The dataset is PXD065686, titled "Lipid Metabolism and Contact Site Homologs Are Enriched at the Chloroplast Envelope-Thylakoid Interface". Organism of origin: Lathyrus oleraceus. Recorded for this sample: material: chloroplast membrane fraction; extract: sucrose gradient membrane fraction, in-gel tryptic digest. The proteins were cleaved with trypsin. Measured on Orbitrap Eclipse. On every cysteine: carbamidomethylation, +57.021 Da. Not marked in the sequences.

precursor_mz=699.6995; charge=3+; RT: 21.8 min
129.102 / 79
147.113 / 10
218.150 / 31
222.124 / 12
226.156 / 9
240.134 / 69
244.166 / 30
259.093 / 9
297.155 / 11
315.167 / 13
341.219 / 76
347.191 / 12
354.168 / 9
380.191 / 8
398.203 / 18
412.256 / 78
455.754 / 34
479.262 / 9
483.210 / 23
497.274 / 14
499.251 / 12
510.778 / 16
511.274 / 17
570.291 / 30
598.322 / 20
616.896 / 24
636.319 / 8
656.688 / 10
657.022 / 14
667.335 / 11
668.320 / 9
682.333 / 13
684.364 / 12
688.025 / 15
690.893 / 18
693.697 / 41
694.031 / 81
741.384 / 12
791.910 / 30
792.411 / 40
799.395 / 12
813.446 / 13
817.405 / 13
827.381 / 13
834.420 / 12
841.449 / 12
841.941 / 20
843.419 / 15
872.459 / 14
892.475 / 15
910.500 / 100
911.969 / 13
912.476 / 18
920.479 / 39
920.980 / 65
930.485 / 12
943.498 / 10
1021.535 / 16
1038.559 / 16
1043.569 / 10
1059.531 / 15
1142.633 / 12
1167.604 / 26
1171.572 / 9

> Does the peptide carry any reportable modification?
Nope.

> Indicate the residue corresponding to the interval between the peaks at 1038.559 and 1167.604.
For a gap of 129.045, the match is glutamate (E), with residue mass 129.043.

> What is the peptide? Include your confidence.
- EKGTVTNSIEQPSKADAPPK, secure, 99%

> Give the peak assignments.
- 147.113: y1
- 244.166: y2
- 341.219: y3
- 412.256: y4
- 598.322: y6
- 813.446: y8
- 910.500: y9
- 455.754: y9^2
- 1038.559: y10
- 1167.604: y11
- 684.364: y13^2
- 741.384: y14^2
- 791.910: y15^2
- 841.449: y16^2
- 920.479: y18^2
- 656.688: y19^3
- 315.167: b3
- 817.405: b8
- 930.485: b9
- 1059.531: b10
- 843.419: b16^2
- 129.102: y1-18
- 226.156: y2-18
- 1021.535: y10-17
- 510.778: y10-18^2
- 511.274: y10-17^2
- 911.969: y18-17^2
- 240.134: b2-18
- 297.155: b3-18
- 398.203: b4-18
- 497.274: b5-18
- 799.395: b8-18
- 912.476: b9-18
- 834.420: b16-18^2
- 693.697: precursor-18^3
- 694.031: precursor-17^3
- 499.251: internal PSKAD
- 570.291: internal PSKADA
- 657.022: y19^3 isotope
- 792.411: y15^2 isotope
- 920.980: y18^2 isotope